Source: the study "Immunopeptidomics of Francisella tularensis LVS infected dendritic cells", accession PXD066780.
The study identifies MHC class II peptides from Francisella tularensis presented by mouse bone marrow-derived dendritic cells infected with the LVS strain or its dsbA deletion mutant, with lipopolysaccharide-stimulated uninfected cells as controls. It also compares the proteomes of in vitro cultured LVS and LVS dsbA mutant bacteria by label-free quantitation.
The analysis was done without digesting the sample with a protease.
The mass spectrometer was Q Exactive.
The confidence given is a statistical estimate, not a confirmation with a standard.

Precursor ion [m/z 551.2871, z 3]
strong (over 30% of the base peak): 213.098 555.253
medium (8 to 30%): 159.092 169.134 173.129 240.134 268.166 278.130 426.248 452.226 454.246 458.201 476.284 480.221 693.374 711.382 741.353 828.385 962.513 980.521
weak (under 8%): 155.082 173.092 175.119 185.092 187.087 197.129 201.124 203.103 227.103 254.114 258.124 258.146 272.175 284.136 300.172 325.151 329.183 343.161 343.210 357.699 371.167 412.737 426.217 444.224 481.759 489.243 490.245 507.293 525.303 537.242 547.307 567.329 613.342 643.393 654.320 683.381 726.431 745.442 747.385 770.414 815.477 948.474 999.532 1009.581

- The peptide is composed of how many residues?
  Residues: 16.

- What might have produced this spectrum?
  EKPVAWLSSVPSSAHG
Confidence in the match: 0.99
Alternative assignments: none

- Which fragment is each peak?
  213.098 → y2
284.136 → y3
371.167 → y4
458.201 → y5
555.253 → y6
278.130 → y6++
654.320 → y7
741.353 → y8
828.385 → y9
258.146 → b2
525.303 → b5
711.382 → b6
412.737 → b7++
537.242 → y6-H2O
240.134 → b2-H2O
507.293 → b5-H2O
693.374 → b6-H2O
980.521 → b9-H2O
169.134 → PV-CO internal
173.129 → LS-CO internal
185.092 → PS internal
197.129 → PV internal
201.124 → LS internal
258.124 → AW internal
268.166 → PVA internal
272.175 → WL-CO internal
300.172 → WL internal
343.161 → PSSA internal
454.246 → PVAW internal
480.221 → PSSAH internal
567.329 → PVAWL internal
159.092 → Imm-W

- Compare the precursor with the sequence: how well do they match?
  The mass error is +1.8 ppm, as the calculated m/z is 551.2861.